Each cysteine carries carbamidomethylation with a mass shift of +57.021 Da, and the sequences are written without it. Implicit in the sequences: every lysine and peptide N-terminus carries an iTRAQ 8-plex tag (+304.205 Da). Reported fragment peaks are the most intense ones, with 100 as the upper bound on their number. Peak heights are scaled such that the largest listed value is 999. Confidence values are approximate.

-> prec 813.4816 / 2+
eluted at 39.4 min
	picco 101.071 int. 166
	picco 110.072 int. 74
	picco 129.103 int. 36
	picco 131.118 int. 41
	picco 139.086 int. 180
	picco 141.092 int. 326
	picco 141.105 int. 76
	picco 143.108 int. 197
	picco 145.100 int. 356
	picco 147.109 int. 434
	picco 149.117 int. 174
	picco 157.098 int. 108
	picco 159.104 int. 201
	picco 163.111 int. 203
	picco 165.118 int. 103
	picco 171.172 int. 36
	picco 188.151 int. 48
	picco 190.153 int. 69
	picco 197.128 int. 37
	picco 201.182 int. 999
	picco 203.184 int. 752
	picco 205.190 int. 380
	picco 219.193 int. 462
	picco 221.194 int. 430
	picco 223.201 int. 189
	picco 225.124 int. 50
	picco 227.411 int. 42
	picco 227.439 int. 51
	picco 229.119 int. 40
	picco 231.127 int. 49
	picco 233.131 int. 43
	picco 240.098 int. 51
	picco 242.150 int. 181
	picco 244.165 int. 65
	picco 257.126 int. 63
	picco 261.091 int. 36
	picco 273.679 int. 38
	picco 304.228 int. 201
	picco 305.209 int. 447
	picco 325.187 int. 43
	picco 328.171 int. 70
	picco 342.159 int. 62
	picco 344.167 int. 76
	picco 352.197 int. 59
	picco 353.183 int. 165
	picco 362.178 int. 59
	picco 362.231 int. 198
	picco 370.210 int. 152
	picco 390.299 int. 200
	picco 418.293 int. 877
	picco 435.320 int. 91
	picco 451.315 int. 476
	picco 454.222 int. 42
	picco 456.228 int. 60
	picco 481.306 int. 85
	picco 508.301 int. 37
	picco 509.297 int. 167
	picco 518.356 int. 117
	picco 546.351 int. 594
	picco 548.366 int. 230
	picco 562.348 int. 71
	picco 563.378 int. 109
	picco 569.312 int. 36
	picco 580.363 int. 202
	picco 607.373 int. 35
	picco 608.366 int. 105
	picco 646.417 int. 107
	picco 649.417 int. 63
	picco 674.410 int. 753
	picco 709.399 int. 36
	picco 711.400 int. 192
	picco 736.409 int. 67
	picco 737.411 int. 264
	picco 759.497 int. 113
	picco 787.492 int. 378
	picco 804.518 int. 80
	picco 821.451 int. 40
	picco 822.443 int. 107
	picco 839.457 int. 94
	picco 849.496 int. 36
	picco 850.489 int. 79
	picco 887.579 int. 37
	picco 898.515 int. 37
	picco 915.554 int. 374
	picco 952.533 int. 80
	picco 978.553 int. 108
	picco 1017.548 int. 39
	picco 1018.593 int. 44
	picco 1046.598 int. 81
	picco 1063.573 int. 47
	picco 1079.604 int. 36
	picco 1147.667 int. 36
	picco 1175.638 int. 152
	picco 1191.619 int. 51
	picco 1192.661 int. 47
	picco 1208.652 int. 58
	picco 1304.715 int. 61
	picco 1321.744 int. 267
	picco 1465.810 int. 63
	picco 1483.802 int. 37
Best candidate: LQQLQMEK (confidence 0.99)
Modifications: only the fixed ones
Calculated monoisotopic mass: 1624.9432 Da
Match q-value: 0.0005
Precursor neutral mass: 1624.949 Da
Order taken from the database: none
Labelled peaks: 101.071 = imm. Q | 305.209 = intact tag | 390.299 = a1 | 418.293 = b1 | 451.315 = y1 | 518.356 = a2 | 546.351 = b2 | 562.348 = y2-18 | 580.363 = y2 | 646.417 = a3 | 674.410 = b3 | 711.400 = y3 | 759.497 = a4 | 787.492 = b4 | 821.451 = y4-18 | 822.443 = y4-17 | 839.457 = y4 | 898.515 = b5-17 | 915.554 = b5 | 952.533 = y5 | 1018.593 = a6 | 1046.598 = b6 | 1063.573 = y6-17 | 1175.638 = b7 | 1191.619 = y7-17 | 1208.652 = y7

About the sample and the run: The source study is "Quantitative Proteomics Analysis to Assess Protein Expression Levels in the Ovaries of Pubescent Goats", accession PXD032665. Organism(s): Capra hircus. The sample: strain: Anhui white goat; material: ovary; itraq mix: prepubertal and pubertal ovaries. The digestion used trypsin. The measurements were made on Q Exactive HF.